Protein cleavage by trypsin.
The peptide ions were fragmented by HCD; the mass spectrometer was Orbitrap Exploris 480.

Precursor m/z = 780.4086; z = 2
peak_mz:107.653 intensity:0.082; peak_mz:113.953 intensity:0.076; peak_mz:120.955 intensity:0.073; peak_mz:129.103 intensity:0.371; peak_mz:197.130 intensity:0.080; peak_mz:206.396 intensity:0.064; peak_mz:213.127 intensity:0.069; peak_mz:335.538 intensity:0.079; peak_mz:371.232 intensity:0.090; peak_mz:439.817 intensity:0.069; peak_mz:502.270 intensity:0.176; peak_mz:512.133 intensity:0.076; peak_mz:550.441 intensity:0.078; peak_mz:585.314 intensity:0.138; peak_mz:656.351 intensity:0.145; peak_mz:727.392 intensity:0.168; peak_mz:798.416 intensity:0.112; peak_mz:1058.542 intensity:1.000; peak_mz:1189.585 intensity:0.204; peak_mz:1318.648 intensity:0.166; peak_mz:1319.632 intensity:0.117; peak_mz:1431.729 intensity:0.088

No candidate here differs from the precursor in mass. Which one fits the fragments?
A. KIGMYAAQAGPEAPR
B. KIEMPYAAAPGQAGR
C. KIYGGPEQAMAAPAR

Answer: B

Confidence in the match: very strong
Ion assignments:
y6+ 585.314
y7+ +A 656.351
y8+ +A 727.392
y9+ +A 798.416
y11+ +PY 1058.542
y12+ +M 1189.585
y13+ +E 1318.648
y14+ +I 1431.729
b3+ +KIE 371.232
b4+ +M 502.270